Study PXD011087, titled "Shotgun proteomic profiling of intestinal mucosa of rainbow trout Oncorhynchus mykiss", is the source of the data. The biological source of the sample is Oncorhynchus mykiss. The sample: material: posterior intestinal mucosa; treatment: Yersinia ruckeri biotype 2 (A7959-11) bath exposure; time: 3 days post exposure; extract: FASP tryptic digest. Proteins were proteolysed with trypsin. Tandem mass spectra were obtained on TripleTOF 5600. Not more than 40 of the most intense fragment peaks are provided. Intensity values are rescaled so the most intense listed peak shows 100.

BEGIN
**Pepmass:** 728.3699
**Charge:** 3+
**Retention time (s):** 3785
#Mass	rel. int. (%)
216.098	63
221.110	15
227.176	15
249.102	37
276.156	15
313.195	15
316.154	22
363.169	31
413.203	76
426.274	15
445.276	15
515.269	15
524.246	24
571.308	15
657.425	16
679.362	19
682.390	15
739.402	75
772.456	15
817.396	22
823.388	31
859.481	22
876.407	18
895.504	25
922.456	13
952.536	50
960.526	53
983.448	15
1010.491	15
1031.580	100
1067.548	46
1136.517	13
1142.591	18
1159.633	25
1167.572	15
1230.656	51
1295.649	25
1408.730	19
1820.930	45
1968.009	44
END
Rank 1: SQFPSLDIEVDGGVGPSTIHK
Estimated confidence: 0.90
Molecular formula: C96H151N25O33
Theoretical neutral mass: 2182.0906 Da
Precursor mass error: -1.3 ppm
Share of listed intensity explained: 45%
Cleavages seen: 9 of 20
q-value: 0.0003
Taxon: Oncorhynchus mykiss
Observed mass: 2182.088 Da
Stretches of unproven order: S1-Q2, P4-D7, E9-V10, G13-V14, P16-K21
Peak annotations: b2 (216.098), b3 (363.169), int(PSLD) (413.203), y6 (682.390), y7 (739.402), y9 (895.504), y10 (952.536), b20-NH3 2+ (1010.491), y11 (1067.548), y13 (1295.649), y14 (1408.730), y18 (1820.930), y19 (1968.009)